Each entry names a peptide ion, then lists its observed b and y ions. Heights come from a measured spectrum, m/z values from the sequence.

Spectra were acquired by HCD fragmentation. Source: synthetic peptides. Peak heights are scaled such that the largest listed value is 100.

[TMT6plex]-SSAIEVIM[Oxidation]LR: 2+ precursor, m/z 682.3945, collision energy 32
(1189.6699,5) "b(9)";
(1076.5859,11) "b(8)";
(1047.5867,8) "y(9)";
(960.5547,4) "y(8)";
(929.5505,47) "b(7)";
(889.5176,7) "y(7)";
(816.4664,94) "b(6)";
(776.4335,7) "y(6)";
(717.3980,100) "b(5)";
(647.3909,11) "y(5)";
(588.3555,33) "b(4)";
(548.3225,2) "y(4)";
(475.2714,31) "b(3)";
(435.2384,2) "y(3)";
(404.2343,16) "b(2)";
(317.2022,27) "b(1)";
(288.2030,16) "y(2)";
(175.1190,61) "y(1)"

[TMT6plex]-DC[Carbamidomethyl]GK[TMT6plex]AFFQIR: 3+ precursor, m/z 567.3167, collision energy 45
(781.4355,19) "y(6)";
(763.4155,11) "b(9)²⁺";
(710.3984,15) "y(5)";
(678.3764,6) "y(9)²⁺";
(642.8442,7) "b(7)²⁺";
(569.3100,38) "b(6)²⁺";
(563.3300,15) "y(4)";
(562.2493,7) "b(3)";
(505.2278,10) "b(2)";
(495.7758,61) "b(5)²⁺";
(460.2572,45) "b(4)²⁺";
(416.2616,7) "y(3)";
(345.1971,39) "b(1)";
(288.2030,11) "y(2)";
(175.1190,100) "y(1)"

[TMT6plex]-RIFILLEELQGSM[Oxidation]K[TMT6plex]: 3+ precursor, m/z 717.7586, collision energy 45
(1356.8452,3) "b(9)";
(1243.7612,33) "b(8)";
(1114.7186,49) "b(7)";
(985.6760,23) "b(6)";
(872.5919,66) "b(5)";
(795.4232,4) "y(5)";
(759.5079,59) "b(4)";
(742.9556,1) "b(10)²⁺";
(678.9263,4) "b(9)²⁺";
(667.3646,20) "y(4)";
(646.4238,30) "b(3)";
(622.3842,49) "b(8)²⁺";
(610.3431,7) "y(3)";
(557.8629,90) "b(7)²⁺";
(523.3112,6) "y(2)";
(499.3554,6) "b(2)";
(493.3416,67) "b(6)²⁺";
(436.7996,100) "b(5)²⁺";
(386.2713,29) "b(1)";
(380.2576,50) "b(4)²⁺";
(376.2757,84) "y(1)";
(323.7155,41) "b(3)²⁺";
(262.1592,3) "y(2)²⁺";
(250.1813,4) "b(2)²⁺";
(193.6393,14) "b(1)²⁺"

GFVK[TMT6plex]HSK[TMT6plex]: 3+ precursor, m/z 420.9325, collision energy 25
(661.4235,41) "b(4)";
(600.3667,66) "y(3)";
(528.8502,23) "y(5)²⁺";
(479.3159,65) "y(4)²⁺";
(463.3078,100) "y(2)";
(443.2608,27) "b(6)²⁺";
(399.7448,38) "b(5)²⁺";
(376.2757,36) "y(1)";
(331.2154,11) "b(4)²⁺";
(304.1656,12) "b(3)";
(300.6870,51) "y(3)²⁺";
(205.0972,31) "b(2)"

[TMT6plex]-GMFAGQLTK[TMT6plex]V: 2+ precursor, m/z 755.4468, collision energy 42
(1223.7019,3) "y(9)";
(1092.6615,8) "y(8)";
(1035.5494,13) "b(8)";
(945.5930,15) "y(7)";
(934.5018,27) "b(7)";
(874.5559,20) "y(6)";
(821.4177,74) "b(6)";
(817.5345,6) "y(5)";
(696.9073,6) "b(9)²⁺";
(693.3591,39) "b(5)";
(689.4759,26) "y(4)";
(636.3377,49) "b(4)";
(576.3918,46) "y(3)";
(565.3006,78) "b(3)";
(475.3441,40) "y(2)";
(418.2321,100) "b(2)";
(287.1917,83) "b(1)"

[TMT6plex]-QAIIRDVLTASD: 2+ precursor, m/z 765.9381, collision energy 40
(1239.7622,4) "b(9)";
(1173.6473,21) "y(11)";
(1138.7146,6) "b(8)";
(1102.6102,5) "y(10)";
(1025.6305,5) "b(7)";
(989.5262,9) "y(9)";
(926.5621,13) "b(6)";
(876.4421,5) "y(8)";
(699.4193,13) "b(11)²⁺";
(655.9033,17) "b(10)²⁺";
(655.4340,43) "b(4)";
(620.3848,32) "b(9)²⁺";
(569.8609,16) "b(8)²⁺";
(542.3500,68) "b(3)";
(513.3189,21) "b(7)²⁺";
(463.7847,100) "b(6)²⁺";
(429.2659,40) "b(2)";
(358.2288,51) "b(1)";
(292.1139,4) "y(3)";
(221.0768,41) "y(2)";
(134.0448,6) "y(1)"